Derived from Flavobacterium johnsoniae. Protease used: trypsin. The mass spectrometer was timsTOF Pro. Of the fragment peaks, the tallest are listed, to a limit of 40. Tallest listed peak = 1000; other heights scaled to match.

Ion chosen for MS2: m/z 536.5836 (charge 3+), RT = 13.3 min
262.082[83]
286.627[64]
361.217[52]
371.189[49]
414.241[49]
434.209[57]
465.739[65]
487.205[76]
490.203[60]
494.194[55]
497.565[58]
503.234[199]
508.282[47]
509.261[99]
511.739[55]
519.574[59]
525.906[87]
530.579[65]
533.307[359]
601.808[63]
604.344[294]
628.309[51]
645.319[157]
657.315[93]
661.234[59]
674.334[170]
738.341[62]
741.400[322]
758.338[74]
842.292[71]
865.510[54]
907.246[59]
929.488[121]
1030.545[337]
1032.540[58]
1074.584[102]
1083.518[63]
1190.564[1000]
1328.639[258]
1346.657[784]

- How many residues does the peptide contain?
  Number of residues: 15.

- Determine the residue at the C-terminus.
  Arginine, i.e. R.

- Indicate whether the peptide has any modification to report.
  Yes. To be listed: carbamidomethylation on C2 and carbamidomethylation on C5.

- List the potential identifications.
  TC[Carbamidomethyl]GVC[Carbamidomethyl]TSTHATASVR
Estimated confidence: 99%

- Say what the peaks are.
  262.082 [b(2)], 361.217 [y(3)], 414.241 [y(4)-H2O], 530.579 [precursor-H2O+++], 533.307 [y(5)], 604.344 [y(6)], 645.319 [y(12)++], 661.234 [b(6)-H2O], 741.400 [y(7)], 929.488 [y(9)], 1030.545 [y(10)], 1190.564 [y(11)], 1328.639 [y(13)-H2O], 1346.657 [y(13)]

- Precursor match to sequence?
  From the calculated m/z, 536.5803, an error of +6.1 ppm follows.